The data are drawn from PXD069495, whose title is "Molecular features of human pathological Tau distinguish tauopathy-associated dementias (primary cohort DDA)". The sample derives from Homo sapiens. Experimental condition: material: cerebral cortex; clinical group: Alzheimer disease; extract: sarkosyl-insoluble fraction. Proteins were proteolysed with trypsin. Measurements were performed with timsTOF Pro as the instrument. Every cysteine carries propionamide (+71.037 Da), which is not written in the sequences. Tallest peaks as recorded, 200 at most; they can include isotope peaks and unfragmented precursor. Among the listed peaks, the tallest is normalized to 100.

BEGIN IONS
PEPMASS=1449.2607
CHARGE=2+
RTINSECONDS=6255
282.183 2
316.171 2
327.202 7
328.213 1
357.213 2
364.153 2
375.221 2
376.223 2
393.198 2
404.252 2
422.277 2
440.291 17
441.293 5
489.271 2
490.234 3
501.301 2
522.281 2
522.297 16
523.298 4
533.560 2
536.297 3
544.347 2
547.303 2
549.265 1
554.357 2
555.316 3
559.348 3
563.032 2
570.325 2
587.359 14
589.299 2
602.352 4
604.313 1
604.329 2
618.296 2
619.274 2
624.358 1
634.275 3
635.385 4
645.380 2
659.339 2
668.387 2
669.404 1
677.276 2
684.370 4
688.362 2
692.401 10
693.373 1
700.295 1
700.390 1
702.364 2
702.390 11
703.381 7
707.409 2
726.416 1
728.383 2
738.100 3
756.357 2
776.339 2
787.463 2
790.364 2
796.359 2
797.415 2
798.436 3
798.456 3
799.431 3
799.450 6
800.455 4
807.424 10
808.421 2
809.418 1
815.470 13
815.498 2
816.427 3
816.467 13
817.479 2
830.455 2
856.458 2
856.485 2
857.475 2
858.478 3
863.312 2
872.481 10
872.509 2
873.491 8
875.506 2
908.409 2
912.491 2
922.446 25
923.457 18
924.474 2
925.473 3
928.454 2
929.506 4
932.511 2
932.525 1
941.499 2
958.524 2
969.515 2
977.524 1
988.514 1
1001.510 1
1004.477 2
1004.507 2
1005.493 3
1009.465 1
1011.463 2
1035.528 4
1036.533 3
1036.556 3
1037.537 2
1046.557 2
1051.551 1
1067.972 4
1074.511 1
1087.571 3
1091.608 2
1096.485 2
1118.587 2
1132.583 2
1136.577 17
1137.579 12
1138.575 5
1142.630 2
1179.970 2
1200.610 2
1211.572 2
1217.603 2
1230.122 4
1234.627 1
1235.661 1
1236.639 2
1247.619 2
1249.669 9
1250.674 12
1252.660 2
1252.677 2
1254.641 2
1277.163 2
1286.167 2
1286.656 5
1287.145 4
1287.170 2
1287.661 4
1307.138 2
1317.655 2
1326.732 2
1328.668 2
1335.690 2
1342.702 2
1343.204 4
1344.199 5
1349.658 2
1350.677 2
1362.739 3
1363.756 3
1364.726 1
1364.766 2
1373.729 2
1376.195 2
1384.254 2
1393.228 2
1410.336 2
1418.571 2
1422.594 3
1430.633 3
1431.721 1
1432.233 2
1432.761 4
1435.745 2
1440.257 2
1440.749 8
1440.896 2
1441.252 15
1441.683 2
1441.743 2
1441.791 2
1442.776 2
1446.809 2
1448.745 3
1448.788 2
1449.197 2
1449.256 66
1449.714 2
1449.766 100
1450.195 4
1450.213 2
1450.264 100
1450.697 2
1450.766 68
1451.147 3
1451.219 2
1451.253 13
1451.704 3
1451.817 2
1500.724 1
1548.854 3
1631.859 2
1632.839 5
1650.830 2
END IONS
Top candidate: NVLIFDLGGGTFDVSILTIDDGIFEVK, probability 0.99
Mass error: -1.4 ppm; Intensity explained: 67%; Cleavages seen: 21 of 26; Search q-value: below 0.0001; From protein: Heat shock 70 kDa protein 1A (HSPA1A, P0DMV8); Location: 194-220; Precursor neutral mass: 2896.507 Da; Order taken from the database: N1-V2, G10-T11, V14-S15, E25-K27
Peaks accounted for: 327.202 is b(3) | 357.213 is y(3)-H2O | 375.221 is y(3) | 422.277 is b(4)-H2O | 440.291 is b(4) | 441.293 is b(4) 13C | 489.271 is int. LIFD | 522.297 is y(4) | 523.298 is y(4) 13C | 570.325 is b(5)-NH3 | 587.359 is b(5) | 635.385 is y(5) | 684.370 is b(6)-H2O | 692.401 is y(6) | 702.390 is b(6) | 798.436 is b(7)-NH3 | 807.424 is y(7) | 808.421 is y(7) 13C | 809.418 is y(7) 13C2 | 815.470 is b(7) | 816.467 is b(7) 13C | 872.481 is b(8) | 873.491 is b(8) 13C | 912.491 is b(9)-NH3 | 922.446 is y(8) | 923.457 is y(8) 13C | 929.506 is b(9) | 969.515 is b(10)-NH3 | 1004.507 is y(19)-H2O++ | 1035.528 is y(9) | 1036.533 is y(9) 13C | 1037.537 is y(9) 13C2 | 1087.571 is b(11) | 1118.587 is y(10)-H2O | 1136.577 is y(10) | 1137.579 is y(10) 13C | 1138.575 is y(10) 13C2 | 1217.603 is b(12)-NH3 | 1234.627 is b(12) | 1249.669 is y(11) | 1250.674 is y(11) 13C | 1277.163 is y(24)-H2O++ | 1286.167 is y(24)++ | 1342.702 is y(25)++ | 1343.204 is y(25)++ 13C | 1349.658 is b(13) | 1362.739 is y(12) | 1431.721 is b(14)-NH3 | 1432.761 is y(13)-NH3 | 1440.257 is prec-H2O++ | 1440.749 is prec-NH3++ | 1441.252 is prec-NH3++ 13C | 1441.743 is prec-NH3++ 13C2 | 1449.256 is prec++ | 1449.766 is prec++ 13C | 1450.264 is prec++ 13C2 | 1450.766 is prec++ 13C3 | 1548.854 is y(14) | 1631.859 is b(16)-NH3